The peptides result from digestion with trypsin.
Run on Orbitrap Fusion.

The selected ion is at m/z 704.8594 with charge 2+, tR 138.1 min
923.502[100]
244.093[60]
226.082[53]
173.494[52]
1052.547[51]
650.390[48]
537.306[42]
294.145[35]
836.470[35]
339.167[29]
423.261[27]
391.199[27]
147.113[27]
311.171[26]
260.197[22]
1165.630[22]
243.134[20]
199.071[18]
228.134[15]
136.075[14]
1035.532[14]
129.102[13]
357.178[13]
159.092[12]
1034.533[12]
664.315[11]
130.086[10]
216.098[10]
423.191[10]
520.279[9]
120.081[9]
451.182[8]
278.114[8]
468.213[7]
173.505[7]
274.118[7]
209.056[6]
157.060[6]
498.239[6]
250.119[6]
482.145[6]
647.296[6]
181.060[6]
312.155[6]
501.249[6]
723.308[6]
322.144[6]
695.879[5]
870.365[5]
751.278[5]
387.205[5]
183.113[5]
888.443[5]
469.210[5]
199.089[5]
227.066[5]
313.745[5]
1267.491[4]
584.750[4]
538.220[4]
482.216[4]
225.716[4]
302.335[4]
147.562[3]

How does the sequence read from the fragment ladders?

Precursor (2+) at m/z 704.8594: neutral mass 1407.704 Da.

Series: y; read from: C-terminus; start: water plus a proton (19.018):
y1 147.113: +128.095 = K
y2 260.197: +113.084 = L/I
y3 423.261: +163.064 = Y
y4 537.306: +114.045 = N
y5 650.390: +113.084 = L/I
y6 836.470: +186.080 = W
y7 923.502: +87.032 = S
y8 1052.547: +129.045 = E
y9 1165.630: +113.083 = L/I
Taking the last y ion from MH+ leaves 243.08 = a gap, perhaps D + Q, or E + N, or G + W

b series | from N-terminus | start H+ (1.007):
b2 244.093: +243.086 = a gap, perhaps D + Q, or E + N, or G + W
b3 357.178: +113.085 = L/I

Combined: [243.086]LESWLNYLK. These steps give only the mass of each gap. Any L could be I.

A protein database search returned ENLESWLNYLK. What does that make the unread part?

243.086 = EN (calculated 243.086)
The whole peptide comes to 1407.703 Da, against 1407.704 measured.

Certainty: 0.99
Peaks accounted for:
147.113 → y1
260.197 → y2
423.261 → y3
537.306 → y4
650.390 → y5
836.470 → y6
923.502 → y7
1052.547 → y8
1165.630 → y9
244.093 → b2
357.178 → b3
129.102 → y1-H2O
130.086 → y1-NH3
520.279 → y4-NH3
1034.533 → y8-H2O
226.082 → b2-H2O
227.066 → b2-NH3
339.167 → b3-H2O
468.213 → b4-H2O
216.098 → a2
228.134 → int. NL
243.134 → int. LE
250.119 → int. NY-CO
274.118 → int. SW
278.114 → int. NY
387.205 → int. SWL
391.199 → int. LNY
501.249 → int. SWLN
136.075 → immonium Y
159.092 → immonium W
1035.532 → y8-H2O isotope